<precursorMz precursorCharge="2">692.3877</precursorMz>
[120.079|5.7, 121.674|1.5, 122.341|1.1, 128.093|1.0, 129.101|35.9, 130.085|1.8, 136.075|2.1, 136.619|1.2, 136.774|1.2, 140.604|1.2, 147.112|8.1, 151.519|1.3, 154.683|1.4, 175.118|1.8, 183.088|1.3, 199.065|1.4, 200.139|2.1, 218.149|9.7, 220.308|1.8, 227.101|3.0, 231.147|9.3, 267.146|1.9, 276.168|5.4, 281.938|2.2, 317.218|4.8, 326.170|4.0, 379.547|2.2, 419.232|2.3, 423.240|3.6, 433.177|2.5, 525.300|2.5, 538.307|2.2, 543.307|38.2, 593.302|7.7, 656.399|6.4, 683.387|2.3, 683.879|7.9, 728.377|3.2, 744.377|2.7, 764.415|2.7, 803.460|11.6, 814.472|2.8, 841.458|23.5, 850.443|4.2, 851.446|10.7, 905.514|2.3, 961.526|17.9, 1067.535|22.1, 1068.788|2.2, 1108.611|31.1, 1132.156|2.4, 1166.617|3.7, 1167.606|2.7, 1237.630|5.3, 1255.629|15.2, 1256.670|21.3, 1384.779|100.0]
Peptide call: KFFGTFLPEVAK
Estimated confidence: confident, 99%
Modified residues: none; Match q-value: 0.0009; Protein match: Bactericidal permeability-increasing protein (BPI, P17213); Location: 327-338; Taxon: Homo sapiens; Cleavage: one end was not made by the enzyme
Fragment matches: 120.079 F immonium, 129.101 y1-H2O+, 130.085 y1-NH3+, 147.112 y1+, 200.139 y2-H2O+, 218.149 y2+, 227.101 int PE, 276.168 b2+, 317.218 y3+, 326.170 int PEV, 423.240 b3+, 525.300 y5-H2O+, 543.307 y5+, 656.399 y6+, 683.387 precursor-H2O++, 683.879 precursor-NH3++, 728.377 b6+, 803.460 y7+, 841.458 b7+, 961.526 y9+, 1067.535 b9+, 1108.611 y10+, 1166.617 b10+

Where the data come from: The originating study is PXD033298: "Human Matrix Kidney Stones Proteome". The sample derives from Homo sapiens. Recorded for this sample: material: kidney matrix stone; clinical group: nephrolithiasis; extract: guanidine HCl/EDTA protein extract, tryptic digest. Peptides were generated by digestion with trypsin. Measurements were performed with Orbitrap Fusion as the instrument.